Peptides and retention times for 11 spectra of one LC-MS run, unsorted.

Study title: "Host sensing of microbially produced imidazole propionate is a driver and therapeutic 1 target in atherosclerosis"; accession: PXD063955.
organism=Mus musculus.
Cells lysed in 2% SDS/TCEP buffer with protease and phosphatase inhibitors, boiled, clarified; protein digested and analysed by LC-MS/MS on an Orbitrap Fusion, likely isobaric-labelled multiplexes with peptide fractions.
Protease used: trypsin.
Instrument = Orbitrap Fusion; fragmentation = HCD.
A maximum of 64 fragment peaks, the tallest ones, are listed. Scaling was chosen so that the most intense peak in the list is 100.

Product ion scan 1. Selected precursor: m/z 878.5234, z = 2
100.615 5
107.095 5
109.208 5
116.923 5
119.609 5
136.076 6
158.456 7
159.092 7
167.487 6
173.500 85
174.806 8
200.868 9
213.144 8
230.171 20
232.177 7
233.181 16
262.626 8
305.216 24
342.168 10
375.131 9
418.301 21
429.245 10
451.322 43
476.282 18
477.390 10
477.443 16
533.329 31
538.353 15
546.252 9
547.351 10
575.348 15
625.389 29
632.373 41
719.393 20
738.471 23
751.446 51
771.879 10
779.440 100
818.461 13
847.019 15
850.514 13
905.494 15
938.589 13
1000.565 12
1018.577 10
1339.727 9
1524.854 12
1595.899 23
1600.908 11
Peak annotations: 305.216 -> tag ion | 418.301 -> b1 | 451.322 -> y1 | 533.329 -> b2 | 538.353 -> y2 | 625.389 -> y3 | 719.393 -> b4 | 738.471 -> y4 | 818.461 -> b5 | 905.494 -> b6 | 938.589 -> y6 | 1000.565 -> b7-H2O | 1018.577 -> b7
Proposed sequence: (+304.21)-IN(+0.98)GEVSIISSK(+304.21)
Chance of being right: 0.99
RT: 185.5 min

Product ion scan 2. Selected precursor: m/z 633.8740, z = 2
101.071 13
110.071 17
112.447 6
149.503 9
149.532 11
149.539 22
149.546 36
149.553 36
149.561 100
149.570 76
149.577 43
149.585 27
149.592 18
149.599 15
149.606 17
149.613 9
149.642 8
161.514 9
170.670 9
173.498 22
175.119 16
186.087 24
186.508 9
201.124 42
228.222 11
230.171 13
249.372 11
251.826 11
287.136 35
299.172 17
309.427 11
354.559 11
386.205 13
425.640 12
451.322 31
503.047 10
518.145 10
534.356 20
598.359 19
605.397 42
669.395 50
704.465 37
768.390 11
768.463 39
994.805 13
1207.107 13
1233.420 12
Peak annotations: 101.071 -> imm(Q) | 201.124 -> b2 | 386.205 -> b4 | 451.322 -> y1 | 534.356 -> y2-CH4SO | 598.359 -> b6 | 605.397 -> y3-CH4SO | 669.395 -> b7 | 704.465 -> y4-CH4SO | 768.463 -> y4
Proposed sequence: VTGQIVAM(+15.99)K(+304.21)
Chance of being right: 0.99
RT: 60.2 min

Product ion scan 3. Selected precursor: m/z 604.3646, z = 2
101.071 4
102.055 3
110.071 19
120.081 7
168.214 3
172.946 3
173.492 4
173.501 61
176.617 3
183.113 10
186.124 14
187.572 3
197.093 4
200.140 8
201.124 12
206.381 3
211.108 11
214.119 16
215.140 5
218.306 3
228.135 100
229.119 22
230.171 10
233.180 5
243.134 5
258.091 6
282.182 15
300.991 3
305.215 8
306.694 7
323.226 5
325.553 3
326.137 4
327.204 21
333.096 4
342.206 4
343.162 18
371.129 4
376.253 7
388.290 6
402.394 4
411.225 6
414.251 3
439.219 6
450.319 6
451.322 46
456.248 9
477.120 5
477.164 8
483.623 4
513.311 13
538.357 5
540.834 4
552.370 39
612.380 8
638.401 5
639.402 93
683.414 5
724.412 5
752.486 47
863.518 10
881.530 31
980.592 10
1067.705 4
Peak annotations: 102.055 -> imm(E) | 183.113 -> internal LS-H2O | 186.124 -> internal NV-CO | 200.140 -> a2 | 201.124 -> internal LS | 211.108 -> b2-NH3 | 214.119 -> internal NV | 215.140 -> internal EL-CO | 228.135 -> b2 | 229.119 -> internal VE | 243.134 -> internal EL | 305.215 -> tag ion | 327.204 -> b3 | 342.206 -> internal VEL | 343.162 -> internal NVE | 439.219 -> b4-NH3 | 451.322 -> y1 | 456.248 -> b4 | 552.370 -> y2 | 639.402 -> y3 | 752.486 -> y4 | 863.518 -> y5-H2O | 881.530 -> y5 | 980.592 -> y6
Proposed sequence: INVELSTK(+304.21)
Chance of being right: 0.99
RT: 97.0 min

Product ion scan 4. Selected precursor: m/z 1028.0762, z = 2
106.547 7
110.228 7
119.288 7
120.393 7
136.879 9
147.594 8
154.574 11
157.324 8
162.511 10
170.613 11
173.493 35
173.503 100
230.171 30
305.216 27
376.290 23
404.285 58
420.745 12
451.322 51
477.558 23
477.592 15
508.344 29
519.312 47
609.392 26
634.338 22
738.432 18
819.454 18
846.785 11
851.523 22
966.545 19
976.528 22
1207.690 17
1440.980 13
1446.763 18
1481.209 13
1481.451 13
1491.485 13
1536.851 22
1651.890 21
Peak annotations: 305.216 -> tag ion | 376.290 -> a1 | 404.285 -> b1 | 451.322 -> y1 | 508.344 -> y2 | 519.312 -> b2 | 609.392 -> y3 | 634.338 -> b3 | 738.432 -> y4 | 851.523 -> y5 | 966.545 -> y6 | 976.528 -> b6 | 1207.690 -> y8 | 1446.763 -> b10 | 1536.851 -> y11 | 1651.890 -> y12
Proposed sequence: (+304.21)-VN(+0.98)DTIQIDLETGK(+304.21)
Chance of being right: 0.99
RT: 223.0 min

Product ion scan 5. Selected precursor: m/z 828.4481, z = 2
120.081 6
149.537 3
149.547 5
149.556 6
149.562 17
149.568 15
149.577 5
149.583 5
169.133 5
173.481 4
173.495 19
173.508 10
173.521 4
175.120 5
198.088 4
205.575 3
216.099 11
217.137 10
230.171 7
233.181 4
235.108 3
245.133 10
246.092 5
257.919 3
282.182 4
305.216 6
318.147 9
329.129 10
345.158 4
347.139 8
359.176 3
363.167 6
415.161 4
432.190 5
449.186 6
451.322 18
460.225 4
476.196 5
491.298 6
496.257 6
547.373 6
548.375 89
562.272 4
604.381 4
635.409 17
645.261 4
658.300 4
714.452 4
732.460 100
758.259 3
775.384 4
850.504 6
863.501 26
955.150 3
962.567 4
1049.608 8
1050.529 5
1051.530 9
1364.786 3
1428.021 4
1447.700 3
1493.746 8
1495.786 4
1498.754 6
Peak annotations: 120.081 -> imm(F) | 198.088 -> internal NT-H2O | 216.099 -> internal NT | 217.137 -> a2 | 235.108 -> internal FS | 245.133 -> b2 | 246.092 -> internal MN | 305.216 -> tag ion | 318.147 -> internal SVM | 329.129 -> internal MNT-H2O | 345.158 -> internal NTF-H2O | 347.139 -> internal MNT | 359.176 -> b3 | 363.167 -> internal NTF | 451.322 -> y1 | 460.225 -> b4 | 548.375 -> y2 | 635.409 -> y3 | 714.452 -> y4-H2O | 732.460 -> y4 | 775.384 -> b7-H2O | 863.501 -> y5 | 962.567 -> y6 | 1049.608 -> y7
Proposed sequence: IMNTFSVMPSPK(+304.21)
Chance of being right: 0.99
RT: 170.9 min

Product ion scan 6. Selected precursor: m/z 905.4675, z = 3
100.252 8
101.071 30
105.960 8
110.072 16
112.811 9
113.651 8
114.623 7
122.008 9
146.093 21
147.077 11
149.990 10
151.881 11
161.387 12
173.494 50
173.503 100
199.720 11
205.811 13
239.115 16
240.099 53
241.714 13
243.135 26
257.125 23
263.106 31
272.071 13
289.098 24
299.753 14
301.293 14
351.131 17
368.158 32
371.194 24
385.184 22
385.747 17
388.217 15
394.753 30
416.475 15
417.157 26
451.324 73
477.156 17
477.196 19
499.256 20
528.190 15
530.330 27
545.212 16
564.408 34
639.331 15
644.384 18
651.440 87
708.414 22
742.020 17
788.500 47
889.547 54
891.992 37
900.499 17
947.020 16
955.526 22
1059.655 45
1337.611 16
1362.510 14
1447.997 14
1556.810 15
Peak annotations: 101.071 -> imm(Q) | 110.072 -> imm(H) | 239.115 -> internal TH | 243.135 -> b2 | 257.125 -> internal QQ | 289.098 -> internal QC(+57.02) | 371.194 -> b3 | 385.184 -> internal QQQ | 385.747 -> y4-H2O++ | 394.753 -> y4++ | 417.157 -> internal QQC(+57.02) | 451.324 -> y1 | 499.256 -> b4 | 530.330 -> y7++ | 564.408 -> y2 | 644.384 -> y9++ | 651.440 -> y3 | 708.414 -> y10++ | 788.500 -> y4 | 889.547 -> y5 | 891.992 -> y13-NH3++ | 900.499 -> y13++ | 955.526 -> y14-H2O++ | 1059.655 -> y7
Proposed sequence: LEQQC(+57.02)QQQQQQVEGLTHSLK(+304.21)
Chance of being right: 0.99
RT: 102.8 min

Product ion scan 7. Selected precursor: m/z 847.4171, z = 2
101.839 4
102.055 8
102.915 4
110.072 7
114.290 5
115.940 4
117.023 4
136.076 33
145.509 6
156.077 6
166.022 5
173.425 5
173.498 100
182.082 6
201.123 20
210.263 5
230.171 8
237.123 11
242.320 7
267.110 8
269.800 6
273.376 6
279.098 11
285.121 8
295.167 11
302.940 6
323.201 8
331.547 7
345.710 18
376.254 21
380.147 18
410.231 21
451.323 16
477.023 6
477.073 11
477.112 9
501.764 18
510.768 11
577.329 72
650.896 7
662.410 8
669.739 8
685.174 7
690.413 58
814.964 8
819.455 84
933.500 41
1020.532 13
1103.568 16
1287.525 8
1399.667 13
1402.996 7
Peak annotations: 102.055 -> imm(E) | 136.076 -> imm(Y) | 182.082 -> y1 | 279.098 -> internal YD | 295.167 -> y2 | 376.254 -> b1 | 380.147 -> internal TYD | 577.329 -> b3 | 690.413 -> b4 | 819.455 -> b5 | 933.500 -> b6 | 1020.532 -> b7 | 1103.568 -> b8-H2O | 1399.667 -> b10
Proposed sequence: (+304.21)-ASNLENSTYDLY
Chance of being right: 0.99
RT: 184.9 min

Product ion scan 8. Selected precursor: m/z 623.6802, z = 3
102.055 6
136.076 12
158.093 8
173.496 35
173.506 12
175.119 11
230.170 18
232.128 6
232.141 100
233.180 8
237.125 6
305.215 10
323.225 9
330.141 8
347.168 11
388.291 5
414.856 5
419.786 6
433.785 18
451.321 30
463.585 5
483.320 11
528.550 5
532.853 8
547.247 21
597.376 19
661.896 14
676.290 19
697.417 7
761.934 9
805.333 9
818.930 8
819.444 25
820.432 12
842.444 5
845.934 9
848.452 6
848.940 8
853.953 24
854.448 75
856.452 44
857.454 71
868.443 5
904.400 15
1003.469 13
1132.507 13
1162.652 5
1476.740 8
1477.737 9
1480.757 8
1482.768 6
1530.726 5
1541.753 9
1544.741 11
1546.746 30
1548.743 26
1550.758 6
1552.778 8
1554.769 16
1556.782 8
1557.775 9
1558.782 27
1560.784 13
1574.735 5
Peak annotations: 102.055 -> imm(E) | 158.093 -> y1-NH3 | 175.119 -> y1 | 232.141 -> y2 | 305.215 -> tag ion | 330.141 -> y3-NH3 | 347.168 -> y3 | 433.785 -> b2++ | 483.320 -> b3++ | 532.853 -> b4++ | 547.247 -> y5 | 597.376 -> b5++ | 661.896 -> b6++ | 676.290 -> y6 | 697.417 -> b7++ | 761.934 -> b8++ | 805.333 -> y7 | 819.444 -> b9++ | 904.400 -> y8 | 1003.469 -> y9 | 1132.507 -> y10
Proposed sequence: (+304.21)-K(+304.21)EVVEEAEN(+0.98)GR
Chance of being right: 0.99
RT: 80.2 min

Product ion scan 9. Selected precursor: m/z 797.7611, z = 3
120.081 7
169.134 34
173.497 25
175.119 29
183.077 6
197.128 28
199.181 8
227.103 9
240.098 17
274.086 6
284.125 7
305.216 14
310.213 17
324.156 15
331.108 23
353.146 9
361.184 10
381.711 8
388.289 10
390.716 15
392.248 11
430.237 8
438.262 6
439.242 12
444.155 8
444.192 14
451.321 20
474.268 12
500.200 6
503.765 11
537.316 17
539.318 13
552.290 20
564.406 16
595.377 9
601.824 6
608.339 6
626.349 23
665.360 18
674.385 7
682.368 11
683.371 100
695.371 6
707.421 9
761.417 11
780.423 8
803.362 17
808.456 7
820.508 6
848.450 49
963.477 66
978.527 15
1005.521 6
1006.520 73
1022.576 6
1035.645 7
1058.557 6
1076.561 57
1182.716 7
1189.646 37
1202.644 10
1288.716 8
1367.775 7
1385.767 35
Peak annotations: 120.081 -> imm(F) | 169.134 -> internal PV-CO | 175.119 -> y1 | 197.128 -> internal PV | 227.103 -> internal PE | 305.216 -> tag ion | 310.213 -> internal PVL | 324.156 -> internal PPE | 361.184 -> y3 | 392.248 -> b1 | 474.268 -> y4 | 539.318 -> b2 | 608.339 -> b3-H2O | 626.349 -> b3 | 665.360 -> b4-H2O | 674.385 -> y6 | 683.371 -> b4 | 761.417 -> y7 | 780.423 -> b5 | 848.450 -> y8 | 963.477 -> y9 | 978.527 -> a7 | 1006.520 -> b7 | 1058.557 -> y10-H2O | 1076.561 -> y10 | 1189.646 -> y11 | 1202.644 -> b9 | 1288.716 -> y12 | 1385.767 -> y13
Proposed sequence: (+304.21)-SFSGPPEPVLLDSSSILADR
Chance of being right: 0.99
RT: 284.2 min

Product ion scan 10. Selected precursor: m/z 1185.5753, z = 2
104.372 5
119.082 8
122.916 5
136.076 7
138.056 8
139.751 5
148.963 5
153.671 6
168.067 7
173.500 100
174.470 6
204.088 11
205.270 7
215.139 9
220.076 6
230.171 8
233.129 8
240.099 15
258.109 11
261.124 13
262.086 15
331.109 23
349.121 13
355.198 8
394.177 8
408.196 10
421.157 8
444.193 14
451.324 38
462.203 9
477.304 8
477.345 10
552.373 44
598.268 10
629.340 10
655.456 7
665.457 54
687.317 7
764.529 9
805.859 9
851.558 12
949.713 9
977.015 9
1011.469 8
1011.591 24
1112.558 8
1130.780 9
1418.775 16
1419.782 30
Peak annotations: 136.076 -> imm(Y) | 215.139 -> internal LT | 233.129 -> internal PY-CO | 261.124 -> internal PY | 262.086 -> b2 | 331.109 -> b3-H2O | 349.121 -> b3 | 408.196 -> internal PYF | 421.157 -> internal C(+57.02)PY | 444.193 -> b4-H2O | 451.324 -> y1 | 462.203 -> b4 | 552.373 -> y2 | 665.457 -> y3 | 687.317 -> b7-H2O | 764.529 -> y4 | 851.558 -> y5 | 1011.591 -> y6 | 1418.775 -> y9
Proposed sequence: TC(+57.02)SLTAASC(+57.02)PYFC(+57.02)SVLTK(+304.21)
Chance of being right: 0.99
RT: 219.1 min

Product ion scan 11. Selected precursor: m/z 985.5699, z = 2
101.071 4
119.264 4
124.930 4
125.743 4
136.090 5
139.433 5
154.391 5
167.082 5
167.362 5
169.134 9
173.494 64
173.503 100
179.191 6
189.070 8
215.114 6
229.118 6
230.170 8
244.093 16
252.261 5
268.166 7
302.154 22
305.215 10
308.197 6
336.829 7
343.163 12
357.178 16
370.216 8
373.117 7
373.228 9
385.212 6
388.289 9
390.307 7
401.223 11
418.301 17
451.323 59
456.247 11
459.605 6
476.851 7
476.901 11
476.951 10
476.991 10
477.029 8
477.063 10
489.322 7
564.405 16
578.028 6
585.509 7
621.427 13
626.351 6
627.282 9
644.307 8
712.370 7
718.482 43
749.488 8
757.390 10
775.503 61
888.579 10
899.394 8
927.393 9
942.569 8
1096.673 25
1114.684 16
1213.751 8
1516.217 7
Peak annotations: 101.071 -> imm(Q) | 189.070 -> b2 | 268.166 -> internal PLG | 302.154 -> b3 | 305.215 -> tag ion | 343.163 -> internal VDQ | 357.178 -> internal DQL | 373.228 -> a4 | 385.212 -> internal GLVD | 401.223 -> b4 | 451.323 -> y1 | 456.247 -> internal LVDQ | 564.405 -> y2 | 621.427 -> y3 | 627.282 -> b6-NH3 | 644.307 -> b6 | 718.482 -> y4 | 757.390 -> b7 | 775.503 -> y5 | 888.579 -> y6 | 1096.673 -> y8-H2O | 1114.684 -> y8 | 1213.751 -> y9
Proposed sequence: MGLVDQLVEPLGPGIK(+304.21)
Chance of being right: 0.99
RT: 287.0 min